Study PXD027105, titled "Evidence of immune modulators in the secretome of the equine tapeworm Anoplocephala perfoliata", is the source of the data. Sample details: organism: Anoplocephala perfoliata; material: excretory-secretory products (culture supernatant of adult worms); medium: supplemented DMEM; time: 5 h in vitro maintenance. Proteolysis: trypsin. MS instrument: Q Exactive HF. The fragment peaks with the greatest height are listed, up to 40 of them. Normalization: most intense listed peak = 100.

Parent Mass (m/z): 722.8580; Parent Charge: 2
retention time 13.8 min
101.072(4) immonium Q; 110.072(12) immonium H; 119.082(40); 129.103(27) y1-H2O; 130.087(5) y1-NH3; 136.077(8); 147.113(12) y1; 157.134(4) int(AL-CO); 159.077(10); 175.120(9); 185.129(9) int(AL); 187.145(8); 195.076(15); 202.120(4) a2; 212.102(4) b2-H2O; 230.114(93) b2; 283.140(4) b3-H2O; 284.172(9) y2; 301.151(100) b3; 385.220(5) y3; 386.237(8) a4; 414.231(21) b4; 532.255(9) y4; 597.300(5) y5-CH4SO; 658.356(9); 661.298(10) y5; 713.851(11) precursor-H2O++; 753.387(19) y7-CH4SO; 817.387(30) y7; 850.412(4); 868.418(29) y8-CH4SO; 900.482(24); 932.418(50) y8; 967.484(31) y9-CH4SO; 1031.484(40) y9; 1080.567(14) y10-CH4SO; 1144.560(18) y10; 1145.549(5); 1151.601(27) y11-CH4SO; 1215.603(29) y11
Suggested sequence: TQALVDGVEM[Oxidation]THK 0.99
Modified residues: oxidation on M10
Intensity explained: 83%
Measured neutral mass: 1443.701 Da
Order taken from the database: T1-Q2, G7-V8